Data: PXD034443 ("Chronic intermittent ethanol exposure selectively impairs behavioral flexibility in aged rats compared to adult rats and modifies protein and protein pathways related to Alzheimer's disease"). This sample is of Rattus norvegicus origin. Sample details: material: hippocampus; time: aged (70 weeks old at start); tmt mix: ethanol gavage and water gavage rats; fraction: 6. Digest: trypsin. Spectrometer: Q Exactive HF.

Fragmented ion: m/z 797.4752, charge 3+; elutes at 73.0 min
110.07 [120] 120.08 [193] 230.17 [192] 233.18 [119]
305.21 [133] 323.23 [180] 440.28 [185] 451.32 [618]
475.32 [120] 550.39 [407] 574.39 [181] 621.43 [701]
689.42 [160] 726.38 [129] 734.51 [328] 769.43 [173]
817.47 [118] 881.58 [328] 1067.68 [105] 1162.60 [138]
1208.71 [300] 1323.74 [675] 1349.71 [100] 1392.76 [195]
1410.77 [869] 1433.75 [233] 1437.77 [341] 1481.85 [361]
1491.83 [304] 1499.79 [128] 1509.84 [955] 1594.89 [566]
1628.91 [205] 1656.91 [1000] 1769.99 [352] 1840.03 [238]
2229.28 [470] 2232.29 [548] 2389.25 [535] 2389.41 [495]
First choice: (+304.21)-K(+304.21)EGGLDDSVFIAVK(+304.21)
Confidence: almost certain
Matched intensity: 59%; Bonds covered: 8 of 13; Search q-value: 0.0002; From protein: PDZ domain-containing protein 8 (Pdzd8, D3ZXY2); Measured neutral mass: 2389.404 Da; Stretches of unproven order: K1-D6
Assigned peaks: 120.08 imm F, 305.21 whole tag, 451.32 y1, 550.39 y2, 621.43 y3, 734.51 y4, 881.58 y5, 1067.68 y7, 1208.71 b6, 1323.74 b7, 1392.76 b8-H2O, 1410.77 b8, 1481.85 a9, 1491.83 b9-H2O, 1509.84 b9, 1628.91 a10, 1656.91 b10, 1769.99 b11